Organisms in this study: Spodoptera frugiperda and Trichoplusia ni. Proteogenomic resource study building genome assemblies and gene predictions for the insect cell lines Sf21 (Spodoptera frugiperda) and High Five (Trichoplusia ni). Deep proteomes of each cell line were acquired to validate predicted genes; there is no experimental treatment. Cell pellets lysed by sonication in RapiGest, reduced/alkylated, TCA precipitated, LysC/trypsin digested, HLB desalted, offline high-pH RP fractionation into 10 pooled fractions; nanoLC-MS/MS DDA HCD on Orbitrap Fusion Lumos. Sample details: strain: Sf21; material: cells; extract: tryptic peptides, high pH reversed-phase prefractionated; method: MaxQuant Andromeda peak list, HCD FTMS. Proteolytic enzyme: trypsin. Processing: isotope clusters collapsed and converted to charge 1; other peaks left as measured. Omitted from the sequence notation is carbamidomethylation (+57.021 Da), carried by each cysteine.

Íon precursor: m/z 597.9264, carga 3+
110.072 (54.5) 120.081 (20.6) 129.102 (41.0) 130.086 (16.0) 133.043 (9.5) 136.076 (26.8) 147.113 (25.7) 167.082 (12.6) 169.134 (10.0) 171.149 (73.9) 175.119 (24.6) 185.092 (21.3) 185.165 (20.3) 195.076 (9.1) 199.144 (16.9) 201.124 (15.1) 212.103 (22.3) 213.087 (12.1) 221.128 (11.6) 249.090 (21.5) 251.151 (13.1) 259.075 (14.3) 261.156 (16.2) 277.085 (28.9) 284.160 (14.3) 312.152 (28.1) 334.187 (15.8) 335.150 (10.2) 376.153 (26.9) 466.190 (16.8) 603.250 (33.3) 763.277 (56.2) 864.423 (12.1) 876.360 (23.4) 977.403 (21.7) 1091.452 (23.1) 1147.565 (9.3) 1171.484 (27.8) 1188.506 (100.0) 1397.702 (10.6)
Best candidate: M[+15.9949]EVLDPNTLCHMCR 99%
Theoretical neutral mass: 1790.7572 Da; Precursor mass error: +0.1 ppm; Share of listed intensity explained: 57%; Order taken from the database: M1-E2, L4-D5
Assignments: imm(H) 110.072; imm(C(cam)) 133.043; y1 175.119; PN internal 212.103; b2-CH4SO 213.087; a2 249.090; b2-H2O 259.075; b2 277.085; b3-CH4SO 312.152; y2 335.150; b3 376.153; y3 466.190; y4 603.250; y5 763.277; y6 876.360; y7 977.403; y8 1091.452; y9-NH3 1171.484; y9 1188.506